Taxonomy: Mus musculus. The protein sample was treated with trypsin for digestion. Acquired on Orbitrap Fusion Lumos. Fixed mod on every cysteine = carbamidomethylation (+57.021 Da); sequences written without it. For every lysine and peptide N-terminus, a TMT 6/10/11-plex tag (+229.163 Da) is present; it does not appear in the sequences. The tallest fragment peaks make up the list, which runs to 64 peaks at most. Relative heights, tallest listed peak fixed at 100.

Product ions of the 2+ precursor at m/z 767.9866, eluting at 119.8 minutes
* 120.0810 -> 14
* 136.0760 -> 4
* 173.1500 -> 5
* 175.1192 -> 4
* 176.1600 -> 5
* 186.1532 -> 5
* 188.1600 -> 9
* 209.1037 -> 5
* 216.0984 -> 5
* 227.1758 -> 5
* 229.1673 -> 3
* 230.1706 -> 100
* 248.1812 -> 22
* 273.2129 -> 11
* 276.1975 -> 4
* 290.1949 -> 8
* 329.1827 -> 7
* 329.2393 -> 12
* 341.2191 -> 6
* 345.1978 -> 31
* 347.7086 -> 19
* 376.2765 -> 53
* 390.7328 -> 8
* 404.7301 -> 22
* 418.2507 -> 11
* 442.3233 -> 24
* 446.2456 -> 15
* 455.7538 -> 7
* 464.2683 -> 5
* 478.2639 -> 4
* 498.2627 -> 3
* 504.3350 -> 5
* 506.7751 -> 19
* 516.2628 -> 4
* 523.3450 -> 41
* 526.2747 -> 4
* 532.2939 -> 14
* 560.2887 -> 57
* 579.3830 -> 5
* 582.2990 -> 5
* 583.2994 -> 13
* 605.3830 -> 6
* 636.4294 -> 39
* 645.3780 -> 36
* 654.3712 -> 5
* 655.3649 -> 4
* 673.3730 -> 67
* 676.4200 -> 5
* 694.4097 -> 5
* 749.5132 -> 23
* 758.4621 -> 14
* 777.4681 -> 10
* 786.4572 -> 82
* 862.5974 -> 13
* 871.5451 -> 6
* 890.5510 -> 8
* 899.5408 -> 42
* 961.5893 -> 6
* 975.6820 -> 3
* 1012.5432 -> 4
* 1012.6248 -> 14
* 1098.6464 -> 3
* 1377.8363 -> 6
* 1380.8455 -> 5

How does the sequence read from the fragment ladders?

Neutral mass 1533.959 Da (precursor m/z 767.9866, 2+).

y series (read from the C-terminus; start 19.018, water plus a proton):
y1 376.2765: +357.2587 = K(+229.16)
y2 523.3450: +147.0685 = F
y3 636.4294: +113.0844 = L/I
y4 749.5132: +113.0838 = L/I
y5 862.5974: +113.0842 = L/I
y6 975.6820: +113.0846 = L/I
How far from the last y ion to MH+? 559.28 = an unresolved gap

b series, reading in from the N-terminus, initial value a proton (1.007):
b1 345.1978: +344.1905 = D with the terminal +229.16
b2 446.2456: +101.0478 = T
b3 560.2887: +114.0431 = N
b4 673.3730: +113.0843 = L/I
b5 786.4572: +113.0842 = L/I
b6 899.5408: +113.0836 = L/I
b7 1012.6248: +113.0840 = L/I
What remains between the final b ion and the whole peptide (MH+, less water)? 504.33 = a mass that would fit F + K(+229.16)

The matching sequence is DTNLLILFK, which has a calculated mass of 1533.954 Da. The masses do not tell L from I, so that choice is not read from the ladders.

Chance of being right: 0.99
Peak annotations: 376.2765 = y1 | 523.3450 = y2 | 636.4294 = y3 | 749.5132 = y4 | 862.5974 = y5 | 975.6820 = y6 | 345.1978 = b1 | 446.2456 = b2 | 560.2887 = b3 | 673.3730 = b4 | 786.4572 = b5 | 899.5408 = b6 | 1012.6248 = b7 | 655.3649 = b4-H2O | 418.2507 = a2 | 532.2939 = a3 | 645.3780 = a4 | 758.4621 = a5 | 871.5451 = a6 | 216.0984 = internal-TN | 227.1758 = internal-LL | 329.1827 = internal-TNL | 341.2191 = internal-NLL | 120.0810 = immonium F | 230.1706 = tag ion
Likely interfering peptide: VIHDNFGIVEGLM[Oxidation]TTVHAITATQK [z=4] - 442.3233 = b2 | 504.3350 = y2 | 579.3830 = b3 | 605.3830 = y3 | 676.4200 = y4 | 694.4097 = b4 | 777.4681 = y5 | 890.5510 = y6 | 961.5893 = y7 | 1012.5432 = b7 | 1098.6464 = y8